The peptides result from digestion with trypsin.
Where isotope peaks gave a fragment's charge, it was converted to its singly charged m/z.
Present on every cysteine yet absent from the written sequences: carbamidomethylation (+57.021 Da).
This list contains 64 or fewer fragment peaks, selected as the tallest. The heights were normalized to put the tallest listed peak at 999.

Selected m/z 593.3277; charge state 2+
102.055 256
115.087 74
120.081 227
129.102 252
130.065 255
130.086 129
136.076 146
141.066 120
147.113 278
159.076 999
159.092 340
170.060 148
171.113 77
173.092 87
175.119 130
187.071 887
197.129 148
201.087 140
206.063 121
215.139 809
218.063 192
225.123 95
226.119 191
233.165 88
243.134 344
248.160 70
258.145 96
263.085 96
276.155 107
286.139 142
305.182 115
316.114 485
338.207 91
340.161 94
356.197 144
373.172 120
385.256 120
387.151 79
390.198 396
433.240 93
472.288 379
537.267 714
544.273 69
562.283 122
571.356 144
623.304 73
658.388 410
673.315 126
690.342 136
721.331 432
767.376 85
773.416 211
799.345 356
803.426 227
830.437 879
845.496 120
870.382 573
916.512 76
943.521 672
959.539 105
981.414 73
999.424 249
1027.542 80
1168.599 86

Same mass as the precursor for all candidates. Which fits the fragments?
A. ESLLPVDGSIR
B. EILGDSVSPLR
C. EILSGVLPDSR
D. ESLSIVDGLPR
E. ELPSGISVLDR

The answer is B, EILGDSVSPLR. Matches among the b and y ions: 1 for A, 9 for B, 4 for C, 2 for D and 3 for E.

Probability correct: 99%
Matched peaks: y1 at 175.119 | y3 at 385.256 | y4 at 472.288 | y5 at 571.356 | y6 at 658.388 | y7 at 773.416 | y8 at 830.437 | y9 at 943.521 | b2 at 243.134 | b2-H2O at 225.123 | b3-H2O at 338.207 | a1 at 102.055 | a2 at 215.139 | int(LGD) at 286.139 | int(LGDS) at 373.172